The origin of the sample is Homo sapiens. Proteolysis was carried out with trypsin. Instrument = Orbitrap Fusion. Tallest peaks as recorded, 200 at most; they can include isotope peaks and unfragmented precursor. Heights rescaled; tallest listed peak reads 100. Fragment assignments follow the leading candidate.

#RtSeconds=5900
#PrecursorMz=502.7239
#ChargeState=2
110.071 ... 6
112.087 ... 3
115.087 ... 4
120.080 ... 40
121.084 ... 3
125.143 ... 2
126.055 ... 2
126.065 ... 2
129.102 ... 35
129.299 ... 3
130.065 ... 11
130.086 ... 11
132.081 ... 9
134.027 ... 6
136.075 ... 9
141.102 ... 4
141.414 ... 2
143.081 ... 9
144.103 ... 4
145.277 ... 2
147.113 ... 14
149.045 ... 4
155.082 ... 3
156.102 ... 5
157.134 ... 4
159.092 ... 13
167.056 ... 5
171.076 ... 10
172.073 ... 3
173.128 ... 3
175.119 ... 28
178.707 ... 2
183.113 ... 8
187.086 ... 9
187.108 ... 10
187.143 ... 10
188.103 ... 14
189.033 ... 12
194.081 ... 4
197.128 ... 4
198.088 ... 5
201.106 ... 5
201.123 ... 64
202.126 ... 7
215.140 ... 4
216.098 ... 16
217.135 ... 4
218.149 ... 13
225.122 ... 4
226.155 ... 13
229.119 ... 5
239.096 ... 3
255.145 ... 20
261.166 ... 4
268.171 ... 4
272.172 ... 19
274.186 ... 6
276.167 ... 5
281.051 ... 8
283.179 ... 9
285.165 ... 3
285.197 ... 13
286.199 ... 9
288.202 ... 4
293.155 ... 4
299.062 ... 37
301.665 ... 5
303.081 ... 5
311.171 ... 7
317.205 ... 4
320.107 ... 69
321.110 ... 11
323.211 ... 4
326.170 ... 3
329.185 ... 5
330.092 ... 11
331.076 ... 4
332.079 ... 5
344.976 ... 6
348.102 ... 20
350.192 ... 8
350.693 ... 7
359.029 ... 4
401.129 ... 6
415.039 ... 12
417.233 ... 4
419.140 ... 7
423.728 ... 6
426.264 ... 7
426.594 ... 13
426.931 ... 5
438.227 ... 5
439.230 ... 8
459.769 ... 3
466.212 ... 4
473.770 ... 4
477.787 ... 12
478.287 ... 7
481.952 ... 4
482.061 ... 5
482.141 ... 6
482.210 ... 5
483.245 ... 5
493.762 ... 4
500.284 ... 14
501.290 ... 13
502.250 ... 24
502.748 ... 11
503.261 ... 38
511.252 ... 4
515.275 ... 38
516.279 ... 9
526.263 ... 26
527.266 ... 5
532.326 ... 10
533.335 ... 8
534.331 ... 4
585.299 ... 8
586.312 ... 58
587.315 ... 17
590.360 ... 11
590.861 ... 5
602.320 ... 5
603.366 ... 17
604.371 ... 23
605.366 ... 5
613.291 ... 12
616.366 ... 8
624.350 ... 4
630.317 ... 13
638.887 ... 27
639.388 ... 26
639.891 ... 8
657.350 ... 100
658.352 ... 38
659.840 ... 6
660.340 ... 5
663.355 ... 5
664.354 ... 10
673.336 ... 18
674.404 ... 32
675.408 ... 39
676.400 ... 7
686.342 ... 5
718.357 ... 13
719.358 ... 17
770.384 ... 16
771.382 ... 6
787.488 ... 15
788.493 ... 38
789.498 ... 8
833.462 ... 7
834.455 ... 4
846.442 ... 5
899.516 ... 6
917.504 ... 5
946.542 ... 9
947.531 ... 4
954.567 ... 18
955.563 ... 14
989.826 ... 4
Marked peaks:
mz,ion
175.119,y1 +R
272.172,y2 +P
515.275,y4 +GW
586.312,y5 +A
657.350,y6 +A
348.102,b2 +C(+58.01)W
419.140,b3 +A
255.145,y2-NH3
330.092,b2-H2O
401.129,b3-H2O
134.027,a1
320.107,a2
112.087,immonium R-NH3
159.092,immonium W
321.110,a2+i
516.279,y4+i
587.315,y5+i
658.352,y6+i
Likeliest peptide: C(+58.01)WAAGWPR (firm)
Elemental formula: C46H61N13O11S
Error: -0.2 ppm
Protein match: Paxillin (PXN, P49023)
Taxon: Homo sapiens
Measured neutral mass: 1003.433 Da
Probable second peptide in the scan: NTLAAMLIR [z=2] - b2 216.098, y2 288.202, b3 329.185, y4 532.326, y5 603.366, y6 674.404, y7 787.488